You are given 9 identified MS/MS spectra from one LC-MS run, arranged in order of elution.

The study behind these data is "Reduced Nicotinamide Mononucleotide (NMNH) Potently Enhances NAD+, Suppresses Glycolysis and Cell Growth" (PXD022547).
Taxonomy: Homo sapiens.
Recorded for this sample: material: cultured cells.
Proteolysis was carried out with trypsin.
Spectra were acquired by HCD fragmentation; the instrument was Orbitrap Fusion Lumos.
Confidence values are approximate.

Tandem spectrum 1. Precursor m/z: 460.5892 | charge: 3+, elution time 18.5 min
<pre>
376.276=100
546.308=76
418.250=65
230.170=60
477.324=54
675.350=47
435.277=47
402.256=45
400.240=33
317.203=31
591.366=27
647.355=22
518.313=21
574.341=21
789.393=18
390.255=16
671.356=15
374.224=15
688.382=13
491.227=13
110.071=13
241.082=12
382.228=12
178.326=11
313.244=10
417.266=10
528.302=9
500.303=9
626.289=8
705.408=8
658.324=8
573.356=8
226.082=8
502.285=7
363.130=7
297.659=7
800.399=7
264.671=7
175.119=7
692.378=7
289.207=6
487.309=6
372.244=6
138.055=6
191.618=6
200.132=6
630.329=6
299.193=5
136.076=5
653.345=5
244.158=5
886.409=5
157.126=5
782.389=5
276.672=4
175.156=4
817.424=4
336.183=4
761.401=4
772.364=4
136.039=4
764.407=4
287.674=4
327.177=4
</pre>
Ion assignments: y1+ +K(tmt) at 376.276; y2+ +T at 477.324; y3+ +N at 591.366; y4+ +N at 705.408; b1+ +(tmt)-S at 317.203; b2+ +T at 418.250; b3+ +Q at 546.308; b4+ +E at 675.350; b5+ +N at 789.393; y3-H2O+ at 573.356; y3-NH3+ at 574.341; y3-NH3++ at 287.674; y4-NH3+ at 688.382; y5-NH3+ at 817.424; b2-H2O+ at 400.240; b3-H2O+ at 528.302; b4-NH3+ at 658.324; b5-NH3+ at 772.364; b6-NH3+ at 886.409; a1+ at 289.207; a2+ at 390.255; a3+ at 518.313; a4+ at 647.355; a5+ at 761.401; whole tag at 230.170
First choice: (tmt)-STQENNTK(tmt) (firm)
Monoisotopic mass: 1378.7458 Da
Share of listed intensity explained: 65%
Species: Homo sapiens
Residues whose order the peaks leave open: none

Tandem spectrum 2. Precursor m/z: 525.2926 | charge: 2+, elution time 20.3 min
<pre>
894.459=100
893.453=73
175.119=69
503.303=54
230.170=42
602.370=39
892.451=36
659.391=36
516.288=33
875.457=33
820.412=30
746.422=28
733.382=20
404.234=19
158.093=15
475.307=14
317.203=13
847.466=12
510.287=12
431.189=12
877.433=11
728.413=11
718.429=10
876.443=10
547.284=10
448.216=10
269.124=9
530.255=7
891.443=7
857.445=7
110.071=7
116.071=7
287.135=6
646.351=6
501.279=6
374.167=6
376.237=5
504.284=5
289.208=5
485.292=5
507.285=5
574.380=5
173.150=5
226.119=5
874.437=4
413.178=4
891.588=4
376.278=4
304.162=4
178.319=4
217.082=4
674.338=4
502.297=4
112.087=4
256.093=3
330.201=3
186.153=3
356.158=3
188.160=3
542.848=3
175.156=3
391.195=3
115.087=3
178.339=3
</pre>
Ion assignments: y1+ +R at 175.119; y2+ +E at 304.162; y3+ +S at 391.195; y4+ +G at 448.216; y5+ +V at 547.284; y6+ +V at 646.351; y7+ +S at 733.382; b1+ +(tmt)-S at 317.203; b2+ +S at 404.234; b3+ +V at 503.303; b4+ +V at 602.370; b5+ +G at 659.391; b6+ +S at 746.422; y1-NH3+ at 158.093; y2-NH3+ at 287.135; y3-NH3+ at 374.167; y4-NH3+ at 431.189; y5-NH3+ at 530.255; b3-H2O+ at 485.292; b6-H2O+ at 728.413; a1+ at 289.208; a2+ at 376.237; a3+ at 475.307; a4+ at 574.380; a6+ at 718.429; prec-H2O++ at 516.288; internal-SE at 217.082; imm(R-NH3) at 112.087; whole tag at 230.170
First choice: (tmt)-SSVVGSER (firm)
Monoisotopic mass: 1048.5716 Da
Share of listed intensity explained: 53%
Species: Homo sapiens
Residues whose order the peaks leave open: none

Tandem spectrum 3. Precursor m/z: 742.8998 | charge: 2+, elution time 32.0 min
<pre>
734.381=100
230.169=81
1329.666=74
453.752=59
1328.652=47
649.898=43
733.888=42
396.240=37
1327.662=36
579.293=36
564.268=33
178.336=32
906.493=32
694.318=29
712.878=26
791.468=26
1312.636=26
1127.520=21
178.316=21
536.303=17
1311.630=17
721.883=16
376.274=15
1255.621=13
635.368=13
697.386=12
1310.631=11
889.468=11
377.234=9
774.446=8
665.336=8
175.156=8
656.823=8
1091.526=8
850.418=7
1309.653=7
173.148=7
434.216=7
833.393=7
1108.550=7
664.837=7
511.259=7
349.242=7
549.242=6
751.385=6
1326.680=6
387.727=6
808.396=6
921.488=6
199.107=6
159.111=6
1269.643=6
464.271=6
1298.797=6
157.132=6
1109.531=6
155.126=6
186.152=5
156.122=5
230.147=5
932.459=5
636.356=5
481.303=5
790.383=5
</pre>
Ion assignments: y1+ +K(tmt) at 376.274; y2+ +C(cam) at 536.303; y3+ +V at 635.368; y4+ +R at 791.468; y4++ at 396.240; y5+ +D at 906.493; y5++ at 453.752; y6++ +D at 511.259; y7+ +S at 1108.550; b1+ +(tmt)-F at 377.234; b2+ +S at 464.271; b3+ +D at 579.293; b4+ +D at 694.318; b5+ +R at 850.418; b7+ +VC(cam) at 1109.531; y4-NH3+ at 774.446; y4-NH3++ at 387.727; y5-NH3+ at 889.468; b5-NH3+ at 833.393; b6-NH3+ at 932.459; a1+ at 349.242; prec-H2O++ at 733.888; prec-NH3++ at 734.381; whole tag at 230.169
First choice: (tmt)-FSDDRVC(cam)K(tmt) (firm)
Monoisotopic mass: 1483.7859 Da
Share of listed intensity explained: 49%
Species: Homo sapiens
Residues whose order the peaks leave open: none

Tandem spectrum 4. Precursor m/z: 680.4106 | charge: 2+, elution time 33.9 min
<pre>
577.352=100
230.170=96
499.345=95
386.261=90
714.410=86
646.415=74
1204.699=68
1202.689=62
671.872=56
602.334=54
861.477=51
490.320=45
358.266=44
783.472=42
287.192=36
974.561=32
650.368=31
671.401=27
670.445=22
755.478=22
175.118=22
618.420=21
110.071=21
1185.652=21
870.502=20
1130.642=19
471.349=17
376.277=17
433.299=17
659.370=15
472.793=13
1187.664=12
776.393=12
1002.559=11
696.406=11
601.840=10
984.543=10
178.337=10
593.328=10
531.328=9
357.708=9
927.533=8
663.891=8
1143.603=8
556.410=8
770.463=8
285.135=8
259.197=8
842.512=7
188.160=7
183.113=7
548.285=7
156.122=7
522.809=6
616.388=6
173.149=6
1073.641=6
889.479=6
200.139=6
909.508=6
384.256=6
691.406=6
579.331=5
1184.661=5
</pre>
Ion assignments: y1+ +K(tmt) at 376.277; y2+ +G at 433.299; y3+ +G at 490.320; y4+ +S at 577.352; y5+ +H at 714.410; y5++ at 357.708; y6+ +F at 861.477; y7+ +L at 974.561; y8+ +V at 1073.641; b1+ +(tmt)-G at 287.192; b2+ +V at 386.261; b3+ +L at 499.345; b4+ +F at 646.415; b5+ +H at 783.472; b6+ +S at 870.502; b7+ +G at 927.533; b8+ +G at 984.543; y5-H2O+ at 696.406; b7-H2O+ at 909.508; a1+ at 259.197; a2+ at 358.266; a3+ at 471.349; a4+ at 618.420; a5+ at 755.478; a6+ at 842.512; prec-H2O++ at 671.401; internal-FH at 285.135; imm(H) at 110.071; whole tag at 230.170
First choice: (tmt)-GVLFHSGGK(tmt) (firm)
Monoisotopic mass: 1358.8076 Da
Share of listed intensity explained: 64%
Species: Homo sapiens
Residues whose order the peaks leave open: none

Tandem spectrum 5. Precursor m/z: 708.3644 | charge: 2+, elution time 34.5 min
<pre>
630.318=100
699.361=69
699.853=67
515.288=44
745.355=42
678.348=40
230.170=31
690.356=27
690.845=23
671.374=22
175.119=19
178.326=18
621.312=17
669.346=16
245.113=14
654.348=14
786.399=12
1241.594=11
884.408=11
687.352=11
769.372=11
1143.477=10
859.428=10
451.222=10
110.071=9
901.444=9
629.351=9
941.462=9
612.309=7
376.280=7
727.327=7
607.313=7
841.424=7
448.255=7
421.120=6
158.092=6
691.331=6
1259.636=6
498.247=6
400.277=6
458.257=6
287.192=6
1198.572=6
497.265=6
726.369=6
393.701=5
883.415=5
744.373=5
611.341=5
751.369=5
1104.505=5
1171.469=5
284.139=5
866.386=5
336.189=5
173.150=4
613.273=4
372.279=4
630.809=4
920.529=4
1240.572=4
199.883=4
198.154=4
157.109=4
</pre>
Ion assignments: y1+ +R at 175.119; y3+ +PW at 458.257; y5+ +RG at 671.374; y5++ at 336.189; y6+ +D at 786.399; y6++ at 393.701; y7++ +D at 451.222; b1+ +(tmt)-G at 287.192; b2+ +L at 400.277; b4+ +DD at 630.318; b5+ +D at 745.355; b6+ +R at 901.444; b9+ +GPW at 1241.594; b9++ at 621.312; y1-H2O+ at 157.109; y1-NH3+ at 158.092; y4-NH3+ at 498.247; y5-NH3+ at 654.348; y6-NH3+ at 769.372; y7-H2O+ at 883.415; y7-NH3+ at 884.408; b4-H2O+ at 612.309; b7-NH3+ at 941.462; a2+ at 372.279; prec-H2O++ at 699.361; prec-NH3++ at 699.853; internal-PW at 284.139; whole tag at 230.170
First choice: (tmt)-GLDDDRGPWR (firm)
Monoisotopic mass: 1414.7156 Da
Share of listed intensity explained: 59%
Species: Homo sapiens
Residues whose order the peaks leave open: P8-W9

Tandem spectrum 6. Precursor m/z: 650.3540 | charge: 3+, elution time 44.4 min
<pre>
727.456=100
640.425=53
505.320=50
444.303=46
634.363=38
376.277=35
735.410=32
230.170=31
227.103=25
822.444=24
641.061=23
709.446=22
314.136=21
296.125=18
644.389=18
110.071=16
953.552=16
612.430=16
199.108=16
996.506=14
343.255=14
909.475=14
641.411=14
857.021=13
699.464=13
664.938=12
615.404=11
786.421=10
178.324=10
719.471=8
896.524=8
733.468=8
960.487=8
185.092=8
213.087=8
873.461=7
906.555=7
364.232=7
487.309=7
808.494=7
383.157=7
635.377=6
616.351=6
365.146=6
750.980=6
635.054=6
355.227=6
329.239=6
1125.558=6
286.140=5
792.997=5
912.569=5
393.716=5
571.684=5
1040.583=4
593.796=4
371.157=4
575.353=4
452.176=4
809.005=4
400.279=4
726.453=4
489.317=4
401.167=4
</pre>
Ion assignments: y1+ +K(tmt) at 376.277; y2+ +E at 505.320; y3+ +E at 634.363; y4+ +T at 735.410; y5+ +S at 822.444; y6+ +S at 909.475; y7+ +S at 996.506; y8+ +E at 1125.558; b1+ +(tmt)-L at 343.255; b2+ +T at 444.303; b4+ +PV at 640.425; b5+ +S at 727.456; b7+ +PE at 953.552; b8+ +S at 1040.583; y2-H2O+ at 487.309; y3-H2O+ at 616.351; b5-H2O+ at 709.446; a4+ at 612.430; a5+ at 699.464; internal-SP at 185.092; internal-TP at 199.108; internal-PE at 227.103; internal-SPE-H2O at 296.125; internal-SPE at 314.136; internal-SPES at 401.167; whole tag at 230.170
First choice: (tmt)-LTPVSPESSSTEEK(tmt) (firm)
Monoisotopic mass: 1948.0406 Da
Share of listed intensity explained: 68%
Species: Homo sapiens
Residues whose order the peaks leave open: P3-V4

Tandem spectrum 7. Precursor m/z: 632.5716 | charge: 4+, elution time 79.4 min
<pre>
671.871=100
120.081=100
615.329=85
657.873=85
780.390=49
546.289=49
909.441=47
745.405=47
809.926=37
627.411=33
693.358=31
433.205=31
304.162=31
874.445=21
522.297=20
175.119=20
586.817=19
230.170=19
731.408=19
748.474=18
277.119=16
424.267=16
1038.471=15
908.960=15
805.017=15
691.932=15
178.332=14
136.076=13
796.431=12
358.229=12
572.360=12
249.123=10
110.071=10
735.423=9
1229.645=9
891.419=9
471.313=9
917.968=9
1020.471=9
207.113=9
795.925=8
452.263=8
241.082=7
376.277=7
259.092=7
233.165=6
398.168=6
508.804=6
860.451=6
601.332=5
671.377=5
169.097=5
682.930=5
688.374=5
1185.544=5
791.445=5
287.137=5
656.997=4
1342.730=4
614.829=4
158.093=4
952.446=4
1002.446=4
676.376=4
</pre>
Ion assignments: y1+ +R at 175.119; y2+ +E at 304.162; y3+ +E at 433.205; y4+ +I at 546.289; y5+ +F at 693.358; y6+ +S at 780.390; y8+ +EE at 1038.471; y9+ +F at 1185.544; b1+ +(tmt)-Q at 358.229; b2+ +L at 471.313; b7++ at 522.297; b8++ +E at 586.817; b9+ +G at 1229.645; b9++ at 615.329; b10+ +I at 1342.730; b10++ at 671.871; b11++ +F at 745.405; b12++ +E at 809.926; b13++ +E at 874.445; b14++ +S at 917.968; y1-NH3+ at 158.093; y2-NH3+ at 287.137; y7-H2O+ at 891.419; y8-H2O+ at 1020.471; b14-H2O++ at 908.960; internal-EE-H2O at 241.082; internal-FE-CO at 249.123; internal-EE at 259.092; internal-FE at 277.119; imm(F) at 120.081; whole tag at 230.170
First choice: (tmt)-QLPFRGDEGIFEESFIEER (firm)
Monoisotopic mass: 2526.2594 Da
Share of listed intensity explained: 65%
Species: Homo sapiens
Residues whose order the peaks leave open: P3-D7

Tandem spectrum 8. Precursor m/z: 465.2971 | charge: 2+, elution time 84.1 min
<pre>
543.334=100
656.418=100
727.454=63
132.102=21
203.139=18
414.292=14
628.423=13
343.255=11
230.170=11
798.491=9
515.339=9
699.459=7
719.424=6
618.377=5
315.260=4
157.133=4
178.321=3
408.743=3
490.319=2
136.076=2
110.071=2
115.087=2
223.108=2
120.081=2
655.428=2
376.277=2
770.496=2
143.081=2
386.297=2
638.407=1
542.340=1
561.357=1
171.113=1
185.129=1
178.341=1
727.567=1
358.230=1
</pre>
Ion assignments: y1+ +L at 132.102; y2+ +A at 203.139; b1+ +(tmt)-L at 343.255; b2+ +A at 414.292; b3+ +E at 543.334; b4+ +L at 656.418; b5+ +A at 727.454; b6+ +A at 798.491; y2-H2O+ at 185.129; b4-H2O+ at 638.407; a1+ at 315.260; a2+ at 386.297; a3+ at 515.339; a4+ at 628.423; a5+ at 699.459; a6+ at 770.496; internal-AA-CO at 115.087; internal-AA at 143.081; whole tag at 230.170
First choice: (tmt)-LAELAAL (good); else (tmt)-IAELAAL (speculative)
The sequence fits with Ile and with Leu.
Monoisotopic mass: 928.5796 Da
Share of listed intensity explained: 90%
Residues whose order the peaks leave open: none

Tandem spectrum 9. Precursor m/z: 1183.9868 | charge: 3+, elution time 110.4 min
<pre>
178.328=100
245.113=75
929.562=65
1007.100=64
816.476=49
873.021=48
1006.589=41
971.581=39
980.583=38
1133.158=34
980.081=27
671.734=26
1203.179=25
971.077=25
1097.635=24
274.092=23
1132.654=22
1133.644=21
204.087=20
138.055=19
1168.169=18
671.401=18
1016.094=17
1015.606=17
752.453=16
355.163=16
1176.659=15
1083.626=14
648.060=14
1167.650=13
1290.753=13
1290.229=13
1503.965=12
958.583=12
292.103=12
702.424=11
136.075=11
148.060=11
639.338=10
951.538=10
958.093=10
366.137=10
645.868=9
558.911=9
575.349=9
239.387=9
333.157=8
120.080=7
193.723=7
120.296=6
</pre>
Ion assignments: y1+ +E at 148.060; y2+ +P at 245.113; b3+ +(tmt)-MTL at 575.349; b7+ at 1290.753; b8++ +I at 702.424; b10++ +VE at 816.476; b11++ +I at 873.021; b12++ +L at 929.562; b13++ +T at 980.081; b14++ +A at 1015.606; b16++ +YA at 1132.654; y3-H2O+ at 355.163; b13-H2O++ at 971.077; b13-NH3++ at 971.581; b14-H2O++ at 1006.589; b14-NH3++ at 1007.100; b17-NH3++ at 1167.650; b18-NH3++ at 1203.179; imm(Y) at 136.075; b13++ isotope at 980.583; b16++ isotope at 1133.158
First choice: (tmt)-MTLETK(tmt)QIVEILTAYASAVGIGTTQVQPE (good)
Monoisotopic mass: 3548.9417 Da
Share of listed intensity explained: 57%
Species: Homo sapiens
Residues whose order the peaks leave open: M1-L3, E4-Q7, V9-E10, Y15-A16, S17-Q27